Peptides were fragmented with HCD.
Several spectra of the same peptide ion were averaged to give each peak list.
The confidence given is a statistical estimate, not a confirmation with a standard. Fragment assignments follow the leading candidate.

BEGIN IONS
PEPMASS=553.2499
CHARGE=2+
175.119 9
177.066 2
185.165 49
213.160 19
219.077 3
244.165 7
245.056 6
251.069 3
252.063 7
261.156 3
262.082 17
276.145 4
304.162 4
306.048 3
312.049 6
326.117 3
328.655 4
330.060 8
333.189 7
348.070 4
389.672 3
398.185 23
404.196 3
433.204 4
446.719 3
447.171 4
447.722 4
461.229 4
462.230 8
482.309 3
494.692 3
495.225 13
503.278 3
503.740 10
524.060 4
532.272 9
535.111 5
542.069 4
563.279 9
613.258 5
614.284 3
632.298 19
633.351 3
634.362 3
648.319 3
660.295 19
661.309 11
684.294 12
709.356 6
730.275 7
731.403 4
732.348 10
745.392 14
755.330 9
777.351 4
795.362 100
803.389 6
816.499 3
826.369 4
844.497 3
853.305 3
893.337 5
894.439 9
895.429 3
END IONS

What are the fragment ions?
y1+ +R (175.119), y3+ +TG (333.189), y4+ +E (462.230), y5+ +T (563.279), y6+ +S(ph) (730.275), y7+ +Y (893.337), y7++ (447.171), b2+ +LV (213.160), y6-H3PO4+ (632.298), y7-H3PO4+ (795.362), y7-H3PO4++ (398.185), y8-H3PO4+ (894.439), y8-H3PO4++ (447.722), a2+ (185.165), y8-H3PO4+ iso1 (895.429)

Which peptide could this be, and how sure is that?
LVYS(ph)TETGR
Confidence in the match: 0.98
Close rivals: none found

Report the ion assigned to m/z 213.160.
It is b2+ at m/z 213.160: the first 2 residues (LV), charge 1+.

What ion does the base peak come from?
m/z 795.362 is assigned as y7-H3PO4+, that is, the last 7 residues (YSTETGR), charge 1+ after loss of phosphoric acid.